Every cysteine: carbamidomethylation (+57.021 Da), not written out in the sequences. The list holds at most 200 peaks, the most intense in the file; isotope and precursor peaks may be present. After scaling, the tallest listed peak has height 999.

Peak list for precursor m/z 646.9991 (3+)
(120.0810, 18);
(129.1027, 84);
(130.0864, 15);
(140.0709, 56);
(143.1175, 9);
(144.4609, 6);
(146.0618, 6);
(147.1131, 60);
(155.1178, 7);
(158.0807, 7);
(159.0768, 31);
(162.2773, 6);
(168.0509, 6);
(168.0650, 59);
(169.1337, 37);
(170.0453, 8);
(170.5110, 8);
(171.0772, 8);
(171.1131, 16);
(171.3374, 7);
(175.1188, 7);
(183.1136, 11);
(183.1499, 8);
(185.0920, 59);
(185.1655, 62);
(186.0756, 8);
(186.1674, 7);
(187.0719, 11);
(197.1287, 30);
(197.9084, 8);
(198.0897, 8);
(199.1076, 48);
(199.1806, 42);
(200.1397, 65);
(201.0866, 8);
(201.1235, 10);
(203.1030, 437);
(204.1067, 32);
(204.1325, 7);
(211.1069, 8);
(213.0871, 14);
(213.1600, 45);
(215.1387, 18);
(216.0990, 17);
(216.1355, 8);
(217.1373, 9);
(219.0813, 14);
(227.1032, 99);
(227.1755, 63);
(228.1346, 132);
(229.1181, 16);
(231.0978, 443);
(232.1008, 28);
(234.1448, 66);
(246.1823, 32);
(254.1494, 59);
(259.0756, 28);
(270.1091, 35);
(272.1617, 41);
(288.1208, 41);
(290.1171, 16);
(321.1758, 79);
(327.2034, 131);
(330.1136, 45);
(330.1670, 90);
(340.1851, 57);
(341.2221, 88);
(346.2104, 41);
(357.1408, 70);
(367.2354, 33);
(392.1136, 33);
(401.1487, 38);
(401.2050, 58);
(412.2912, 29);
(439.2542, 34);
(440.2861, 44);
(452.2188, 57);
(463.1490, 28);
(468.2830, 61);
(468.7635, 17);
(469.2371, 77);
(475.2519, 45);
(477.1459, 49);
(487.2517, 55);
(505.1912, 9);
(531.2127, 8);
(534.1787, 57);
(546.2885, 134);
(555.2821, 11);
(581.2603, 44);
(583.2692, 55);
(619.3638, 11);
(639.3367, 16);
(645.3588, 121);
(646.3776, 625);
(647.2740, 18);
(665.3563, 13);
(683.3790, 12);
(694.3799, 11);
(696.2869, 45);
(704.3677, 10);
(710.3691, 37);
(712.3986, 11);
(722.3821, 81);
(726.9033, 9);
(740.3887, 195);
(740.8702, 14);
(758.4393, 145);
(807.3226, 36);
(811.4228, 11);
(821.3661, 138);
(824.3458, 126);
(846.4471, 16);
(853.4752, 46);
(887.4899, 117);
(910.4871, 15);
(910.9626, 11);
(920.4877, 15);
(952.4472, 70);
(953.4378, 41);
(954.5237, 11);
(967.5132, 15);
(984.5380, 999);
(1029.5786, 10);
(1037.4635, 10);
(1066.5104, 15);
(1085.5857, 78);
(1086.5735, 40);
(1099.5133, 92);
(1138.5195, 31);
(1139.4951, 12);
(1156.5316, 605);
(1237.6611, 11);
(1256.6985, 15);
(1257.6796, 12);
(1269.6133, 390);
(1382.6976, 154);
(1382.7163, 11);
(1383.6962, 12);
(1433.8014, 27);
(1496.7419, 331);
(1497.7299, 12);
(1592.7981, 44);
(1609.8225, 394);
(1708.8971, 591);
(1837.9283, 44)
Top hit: TEVLNLLGFKQDEMSSK
Certainty: almost certain
Molecular formula: C84H139N21O29S; Calculated mass: 1937.9768 Da; Error: -0.7 ppm; Bond coverage: 16 of 16; Protein: Protein transport protein Sec31A isoform X1 (LOC113497802, A0A7E5VYH3); Protein positions: 478-494; Protein's organism: Trichoplusia ni; Stretches of unproven order: none
Fragment annotation: Imm-F at 120.0810; y(1)-H2O at 129.1027; y(1)-NH3 at 130.0864; int LG-CO at 143.1175; y(1) at 147.1131; int LG at 171.1131; int VL-CO at 185.1655; int VL-CO isotope at 186.1674; int LL-CO at 199.1806; int LN-CO at 200.1397; int EV-CO at 201.1235; a(2) at 203.1030; a(2) isotope at 204.1067; int EV-H2O at 211.1069; b(2)-H2O at 213.0871; int VL at 213.1600; y(2)-H2O at 216.1355; int MS at 219.0813; int LL at 227.1755; int LN at 228.1346; int EV at 229.1181; b(2) at 231.0978; b(2) isotope at 232.1008; y(2) at 234.1448; y(3) at 321.1758; int VLN at 327.2034; b(3) at 330.1670; int VLNL at 440.2861; y(4) at 452.2188; int DEMS at 463.1490; y(5) at 581.2603; y(6) at 696.2869; y(7)-NH3 at 807.3226; y(7) at 824.3458; y(16)-NH3++ at 910.9626; y(8) at 952.4472; y(9) at 1099.5133; y(10)-H2O at 1138.5195; y(10)-NH3 at 1139.4951; y(10) at 1156.5316; y(11) at 1269.6133; y(12) at 1382.6976; y(12) isotope at 1383.6962; y(13) at 1496.7419; y(14)-NH3 at 1592.7981; y(14) at 1609.8225; y(15) at 1708.8971; y(16) at 1837.9283

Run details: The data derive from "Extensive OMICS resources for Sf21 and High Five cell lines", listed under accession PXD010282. Species listed for the study: Spodoptera frugiperda and Trichoplusia ni. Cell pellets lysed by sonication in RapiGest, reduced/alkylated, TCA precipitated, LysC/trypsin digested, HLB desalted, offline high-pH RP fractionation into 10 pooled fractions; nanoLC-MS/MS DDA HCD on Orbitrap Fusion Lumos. Sample details: strain: High Five; material: cells; extract: tryptic peptides, high pH reversed-phase prefractionated; method: MaxQuant Andromeda peak list, HCD FTMS. The digesting enzyme was trypsin. The software merged each recognised isotope cluster into one peak at charge 1.